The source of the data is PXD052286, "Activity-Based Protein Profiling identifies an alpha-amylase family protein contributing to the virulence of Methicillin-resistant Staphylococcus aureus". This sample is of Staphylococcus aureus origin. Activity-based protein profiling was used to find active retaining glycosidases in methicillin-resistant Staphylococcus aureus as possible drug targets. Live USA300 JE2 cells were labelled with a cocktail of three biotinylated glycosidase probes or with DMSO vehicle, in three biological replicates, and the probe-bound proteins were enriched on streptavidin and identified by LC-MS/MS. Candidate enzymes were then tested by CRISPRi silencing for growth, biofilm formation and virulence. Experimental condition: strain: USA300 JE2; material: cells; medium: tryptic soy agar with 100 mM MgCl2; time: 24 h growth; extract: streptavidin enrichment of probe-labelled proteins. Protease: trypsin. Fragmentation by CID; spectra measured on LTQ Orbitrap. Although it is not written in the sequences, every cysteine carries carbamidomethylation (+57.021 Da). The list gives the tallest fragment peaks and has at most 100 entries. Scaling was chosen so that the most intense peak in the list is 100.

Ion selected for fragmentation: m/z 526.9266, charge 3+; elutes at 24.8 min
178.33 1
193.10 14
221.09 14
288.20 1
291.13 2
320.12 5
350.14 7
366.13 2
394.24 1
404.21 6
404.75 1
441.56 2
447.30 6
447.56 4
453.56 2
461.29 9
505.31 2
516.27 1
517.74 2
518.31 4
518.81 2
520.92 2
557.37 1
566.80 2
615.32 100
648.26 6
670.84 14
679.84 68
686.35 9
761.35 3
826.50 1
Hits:
  GYEPTDELKEEIR	99%
Elemental formula: C68H107N17O26 | Monoisotopic mass: 1577.7573 Da | Precursor error: +0.4 ppm | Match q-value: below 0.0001 | Order not fixed by the main ion series: G1-Y2, D6-E7, L8-E11, I12-R13
What each peak is:
mz,ion
193.10,a_2
221.09,b_2
288.20,y_2
350.14,b_3
394.24,y_6++
453.56,y_11+++
516.27,y_8++
520.92,p-H2O+++
566.80,y_9++
615.32,y_10++
670.84,y_11-H2O++
679.84,y_11++